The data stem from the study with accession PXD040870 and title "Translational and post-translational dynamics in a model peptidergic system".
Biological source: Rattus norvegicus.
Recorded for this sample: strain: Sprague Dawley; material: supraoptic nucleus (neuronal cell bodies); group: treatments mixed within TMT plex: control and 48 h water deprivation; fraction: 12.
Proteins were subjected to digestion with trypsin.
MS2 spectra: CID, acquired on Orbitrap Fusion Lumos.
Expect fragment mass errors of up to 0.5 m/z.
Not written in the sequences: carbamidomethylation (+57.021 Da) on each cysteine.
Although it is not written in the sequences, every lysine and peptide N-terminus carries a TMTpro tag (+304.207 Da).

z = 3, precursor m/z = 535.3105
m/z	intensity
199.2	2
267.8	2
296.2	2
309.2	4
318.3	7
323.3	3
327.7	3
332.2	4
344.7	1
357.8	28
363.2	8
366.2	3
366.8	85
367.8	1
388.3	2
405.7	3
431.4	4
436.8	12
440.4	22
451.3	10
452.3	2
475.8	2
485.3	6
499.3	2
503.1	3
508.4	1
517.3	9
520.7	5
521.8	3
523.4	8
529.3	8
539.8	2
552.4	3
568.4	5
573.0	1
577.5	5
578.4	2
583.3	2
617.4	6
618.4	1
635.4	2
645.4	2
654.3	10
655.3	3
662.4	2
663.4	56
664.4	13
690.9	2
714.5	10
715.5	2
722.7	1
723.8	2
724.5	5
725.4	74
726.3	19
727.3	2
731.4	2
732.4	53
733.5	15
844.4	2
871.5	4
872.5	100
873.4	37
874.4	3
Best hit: FLCFPSPK
Chance of being right: 45%
Close rivals: FLCFSPPK - 30%
Observed mass: 1602.910 Da
Ions assigned (best match):
451.3 y1
732.4 y4
366.8 y4++
440.4 y5++
725.4 b3
363.2 b3++
872.5 b4
436.8 b4++
485.3 b5++
617.4 y3-H2O
714.5 y4-H2O
357.8 y4-H2O++
618.4 y3-H2O iso1
726.3 b3 iso1
733.5 y4 iso1
873.4 b4 iso1